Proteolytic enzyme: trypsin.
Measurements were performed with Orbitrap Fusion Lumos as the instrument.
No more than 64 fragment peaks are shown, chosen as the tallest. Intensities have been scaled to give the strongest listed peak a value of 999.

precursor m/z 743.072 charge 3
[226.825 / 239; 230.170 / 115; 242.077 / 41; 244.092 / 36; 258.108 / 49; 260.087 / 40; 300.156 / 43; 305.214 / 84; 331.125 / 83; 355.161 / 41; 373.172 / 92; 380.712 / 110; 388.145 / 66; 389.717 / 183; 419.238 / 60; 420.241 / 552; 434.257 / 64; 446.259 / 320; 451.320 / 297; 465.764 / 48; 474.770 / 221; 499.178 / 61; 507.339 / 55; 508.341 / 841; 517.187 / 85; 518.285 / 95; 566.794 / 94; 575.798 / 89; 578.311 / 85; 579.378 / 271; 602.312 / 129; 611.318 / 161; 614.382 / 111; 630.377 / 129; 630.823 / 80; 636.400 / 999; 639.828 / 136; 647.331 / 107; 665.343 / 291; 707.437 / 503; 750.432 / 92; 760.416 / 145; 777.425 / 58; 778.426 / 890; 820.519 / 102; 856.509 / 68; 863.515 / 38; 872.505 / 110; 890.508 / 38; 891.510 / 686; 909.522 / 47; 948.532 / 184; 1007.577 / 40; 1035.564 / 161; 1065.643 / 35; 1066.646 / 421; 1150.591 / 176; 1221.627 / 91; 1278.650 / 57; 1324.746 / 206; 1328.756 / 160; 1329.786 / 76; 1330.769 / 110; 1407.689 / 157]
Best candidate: (+304.21)-EGSSLLGSDAGELAGAGK(+304.21)
Est. probability: 99%
Modified residues: a TMTpro tag on the N-terminus and a TMTpro tag on K18
Theoretical neutral mass: 2226.1989 Da
Intensity explained: 60%
Cleavages seen: 16 of 17
Neutral mass: 2226.194 Da
Residues the ladder does not order: G2-S3
Fragment matches: y4 at 636.40, b5 at 778.43, y2 at 508.34, b6 at 891.51, y5 at 707.44, y1 at 451.32, b4 at 665.34, y3 at 579.38, b7 at 948.53, b9 at 1150.59, b8 at 1035.56, b12 at 1407.69, b5-H2O at 760.42, b4-H2O at 647.33, y6 at 820.52, a5 at 750.43, LGSD internal at 373.17, b10 at 1221.63, b3 at 578.31, tag ion at 305.21, GSDA internal at 331.13, b1 at 434.26, b11 at 1278.65, AGE internal at 258.11, GEL internal at 300.16, GSD-H2O internal at 242.08, GSD internal at 260.09, a6 at 863.52, DAG internal at 244.09